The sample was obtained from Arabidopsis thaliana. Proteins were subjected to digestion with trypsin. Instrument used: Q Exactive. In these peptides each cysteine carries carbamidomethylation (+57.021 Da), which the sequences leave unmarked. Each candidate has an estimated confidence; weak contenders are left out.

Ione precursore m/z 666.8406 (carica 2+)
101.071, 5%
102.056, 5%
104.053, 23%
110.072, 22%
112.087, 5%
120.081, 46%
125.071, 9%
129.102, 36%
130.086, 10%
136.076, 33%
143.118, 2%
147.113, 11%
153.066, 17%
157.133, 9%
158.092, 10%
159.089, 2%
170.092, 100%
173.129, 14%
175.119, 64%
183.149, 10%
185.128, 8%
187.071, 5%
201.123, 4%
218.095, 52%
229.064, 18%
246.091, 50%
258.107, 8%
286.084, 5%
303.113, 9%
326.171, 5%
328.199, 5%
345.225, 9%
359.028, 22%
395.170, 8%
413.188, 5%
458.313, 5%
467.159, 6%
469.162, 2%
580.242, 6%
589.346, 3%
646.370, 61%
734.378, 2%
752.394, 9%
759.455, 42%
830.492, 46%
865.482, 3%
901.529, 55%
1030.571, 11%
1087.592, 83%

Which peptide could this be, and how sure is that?
NMGEAALGMIGIR (99%)

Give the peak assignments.
1087.592 → y11
175.119 → y1
646.370 → y6
901.529 → y9
218.095 → a2
246.091 → b2
830.492 → y8
759.455 → y7
104.053 → imm(M)
229.064 → b2-17
1030.571 → y10
158.092 → y1-17
157.133 → int AL-28
303.113 → b3
345.225 → y3
258.107 → int GEA
185.128 → int AL
102.056 → imm(E)
458.313 → y4
286.084 → b3-17
328.199 → y3-17
187.071 → int GE
112.087 → imm(R-17)
589.346 → y5

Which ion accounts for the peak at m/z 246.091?
The ion at m/z 246.091 is b2, corresponding to the first 2 residues (NM), charge 1+.

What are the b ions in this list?
b2 and b3.

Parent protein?
ABC transporter G family member 35 (ABCG35, Q7PC86), residues 163 to 175; the same sequence is also encoded elsewhere (other genes: 3).